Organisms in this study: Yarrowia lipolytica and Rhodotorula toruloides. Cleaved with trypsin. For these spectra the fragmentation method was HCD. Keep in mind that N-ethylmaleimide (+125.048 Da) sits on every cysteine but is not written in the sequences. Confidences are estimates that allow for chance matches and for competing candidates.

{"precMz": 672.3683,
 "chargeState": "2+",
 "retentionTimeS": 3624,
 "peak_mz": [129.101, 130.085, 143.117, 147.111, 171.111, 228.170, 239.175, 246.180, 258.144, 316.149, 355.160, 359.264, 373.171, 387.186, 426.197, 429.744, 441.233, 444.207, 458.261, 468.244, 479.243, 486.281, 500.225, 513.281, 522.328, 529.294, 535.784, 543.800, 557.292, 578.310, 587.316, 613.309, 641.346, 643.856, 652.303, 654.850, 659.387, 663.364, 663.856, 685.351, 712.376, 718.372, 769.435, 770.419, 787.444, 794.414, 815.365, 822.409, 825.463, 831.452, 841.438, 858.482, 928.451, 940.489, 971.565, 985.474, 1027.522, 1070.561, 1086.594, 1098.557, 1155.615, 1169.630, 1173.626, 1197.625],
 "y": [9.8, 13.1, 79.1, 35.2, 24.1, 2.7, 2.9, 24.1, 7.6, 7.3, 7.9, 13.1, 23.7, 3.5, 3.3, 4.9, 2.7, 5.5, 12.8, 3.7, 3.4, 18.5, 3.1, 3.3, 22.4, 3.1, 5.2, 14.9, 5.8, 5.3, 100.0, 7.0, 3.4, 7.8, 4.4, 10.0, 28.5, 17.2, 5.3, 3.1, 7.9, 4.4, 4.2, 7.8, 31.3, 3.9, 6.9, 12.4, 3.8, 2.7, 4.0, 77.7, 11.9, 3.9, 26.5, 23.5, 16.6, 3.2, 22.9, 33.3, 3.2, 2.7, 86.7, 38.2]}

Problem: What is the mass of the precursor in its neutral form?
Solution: Multiplying (m/z − 1.00728) by 2 gives a neutral mass of 1342.722 Da.

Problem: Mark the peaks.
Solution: y1 +K (147.111), y2 +V (246.180), y3 +L (359.264), y4 +Y (522.328), y5 +H (659.387), y6 +Q (787.444), y7 +A (858.482), y7(2+) (429.744), y8 +L (971.565), y9 +D (1086.594), y9(2+) (543.800), y10 +S (1173.626), y10(2+) (587.316), y11(2+) +I (643.856), b2 +GI (171.111), b3 +S (258.144), b4 +D (373.171), b6 +LA (557.292), b7 +Q (685.351), b8 +H (822.409), b9 +Y (985.474), b10 +L (1098.557), b11 +V (1197.625), y1-H2O (129.101), y1-NH3 (130.085), y2-H2O (228.170), y6-NH3 (770.419), y10-H2O (1155.615), y10-H2O(2+) (578.310), b4-H2O (355.160), b5-H2O (468.244), a2 (143.117), a6 (529.294), a8 (794.414), a10 (1070.561), a11 (1169.630), prec-H2O(2+) (663.364), prec-NH3(2+) (663.856), internal ISD (316.149), internal SDLA (387.186), internal AQHY (500.225), internal HYLV (513.281)

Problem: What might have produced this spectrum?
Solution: {"GISDLAQHYLVK": 0.99}

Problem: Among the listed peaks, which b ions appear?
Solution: b2, b3, b4, b6, b7, b8, b9, b10 and b11.